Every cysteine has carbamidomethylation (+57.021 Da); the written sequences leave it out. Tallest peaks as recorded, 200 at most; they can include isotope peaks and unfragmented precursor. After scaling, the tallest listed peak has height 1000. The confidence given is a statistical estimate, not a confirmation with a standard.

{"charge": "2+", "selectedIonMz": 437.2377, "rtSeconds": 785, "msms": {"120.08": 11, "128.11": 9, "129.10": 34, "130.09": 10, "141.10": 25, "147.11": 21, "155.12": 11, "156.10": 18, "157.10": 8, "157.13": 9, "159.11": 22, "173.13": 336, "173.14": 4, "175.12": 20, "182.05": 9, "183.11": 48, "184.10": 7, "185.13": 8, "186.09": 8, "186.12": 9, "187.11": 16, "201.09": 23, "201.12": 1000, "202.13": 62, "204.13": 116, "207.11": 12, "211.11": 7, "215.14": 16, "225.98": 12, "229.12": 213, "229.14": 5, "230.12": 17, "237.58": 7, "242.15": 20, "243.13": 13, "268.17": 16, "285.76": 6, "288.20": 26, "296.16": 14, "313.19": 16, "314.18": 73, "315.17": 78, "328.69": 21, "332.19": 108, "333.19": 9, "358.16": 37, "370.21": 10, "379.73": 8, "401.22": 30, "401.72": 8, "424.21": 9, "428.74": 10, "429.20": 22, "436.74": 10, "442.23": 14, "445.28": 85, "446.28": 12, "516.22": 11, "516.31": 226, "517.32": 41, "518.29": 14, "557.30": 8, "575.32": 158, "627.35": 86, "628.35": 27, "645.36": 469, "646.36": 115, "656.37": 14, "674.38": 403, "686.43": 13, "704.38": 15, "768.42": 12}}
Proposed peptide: DLEAIQGK
Confidence: 99%
Modified residues: none
Precursor error: +0.6 ppm
Backbone bonds with an ion: 7 of 7
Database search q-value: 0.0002
Measured neutral mass: 872.461 Da
Stretches of unproven order: none
Assignments:
- y1, 147.11
- y2, 204.13
- y3, 332.19
- y4, 445.28
- y5, 516.31
- y6, 645.36
- y7++, 379.73
- b2, 229.12
- b3, 358.16
- b4, 429.20
- y1-H2O, 129.10
- y1-NH3, 130.09
- y2-H2O, 186.12
- y2-NH3, 187.11
- y3-NH3, 315.17
- y6-H2O, 627.35
- y6-H2O++, 314.18
- b2-H2O, 211.11
- a2, 201.12
- internal-AI-CO, 157.13
- internal-AI, 185.13
- internal-QG, 186.09
- internal-EA, 201.09
- internal-IQ, 242.15
- internal-AIQ, 313.19
- internal-AIQG, 370.21
- internal-EAIQ, 442.23
- a2 13C, 202.13
- b2 13C, 230.12
- y3 13C, 333.19
- y4 13C, 446.28
- y5 13C, 517.32
- y6-H2O 13C, 628.35
- y6 13C, 646.36

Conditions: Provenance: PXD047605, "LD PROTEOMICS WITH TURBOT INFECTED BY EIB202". Species: Scophthalmus maximus. Sample details: material: liver lipid droplets; time: 48 hours post-injection; treatment: PBS injection (control). Digestion: trypsin. MS/MS on Q Exactive HF, fragmentation by HCD.